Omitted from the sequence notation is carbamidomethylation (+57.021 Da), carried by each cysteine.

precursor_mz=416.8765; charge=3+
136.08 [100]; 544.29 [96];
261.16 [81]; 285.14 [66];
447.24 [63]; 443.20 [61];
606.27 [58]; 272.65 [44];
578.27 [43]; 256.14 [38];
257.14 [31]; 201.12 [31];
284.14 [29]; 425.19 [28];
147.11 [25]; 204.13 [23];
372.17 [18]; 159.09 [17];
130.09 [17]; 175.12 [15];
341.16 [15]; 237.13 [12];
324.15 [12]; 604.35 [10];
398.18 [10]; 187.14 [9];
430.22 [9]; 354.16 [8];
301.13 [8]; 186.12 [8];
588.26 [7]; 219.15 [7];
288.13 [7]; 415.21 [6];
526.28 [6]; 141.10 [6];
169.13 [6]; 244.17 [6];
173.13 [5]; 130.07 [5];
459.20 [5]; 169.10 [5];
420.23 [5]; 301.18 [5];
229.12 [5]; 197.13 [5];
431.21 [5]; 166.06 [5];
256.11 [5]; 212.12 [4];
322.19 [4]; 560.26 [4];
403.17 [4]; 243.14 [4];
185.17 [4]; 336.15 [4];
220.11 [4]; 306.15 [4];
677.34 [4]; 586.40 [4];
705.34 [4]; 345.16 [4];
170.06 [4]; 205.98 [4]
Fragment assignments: 147.11 = y1 +K | 204.13 = y2 +G | 261.16 = y3 +G | 447.24 = y4 +W | 544.29 = y5 +P | 272.65 = y5++ | 285.14 = b2 +HF | 372.17 = b3 +S | 443.20 = b4 +A | 606.27 = b5 +Y | 705.34 = b6 +V | 130.09 = y1-NH3 | 186.12 = y2-H2O | 354.16 = b3-H2O | 425.19 = b4-H2O | 588.26 = b5-H2O | 257.14 = a2 | 415.21 = a4 | 578.27 = a5 | 677.34 = a6 | 169.13 = internal VP-CO | 197.13 = internal VP | 256.14 = internal PW-CO | 284.14 = internal PW | 288.13 = internal FSA-H2O | 301.13 = internal WGG | 306.15 = internal FSA | 341.16 = internal PWG | 398.18 = internal PWGG | 136.08 = imm(Y) | 159.09 = imm(W)
Suggested sequence: HFSAYVPWGGK (confident)
Modifications: none; Molecular formula: C61H81N15O14; Intensity explained: 81%; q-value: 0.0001; From protein: Uncharacterized protein (101737963, A0A8R2ANB9); Neutral mass: 1247.608 Da

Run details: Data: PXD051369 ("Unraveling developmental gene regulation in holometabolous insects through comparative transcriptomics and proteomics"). Sample organism: Bombyx mori. Sample details: material: whole animal; time: egg, freshly laid (white); stage: egg. Protein cleavage by trypsin. Recorded with HCD fragmentation (instrument: Orbitrap Exploris 480).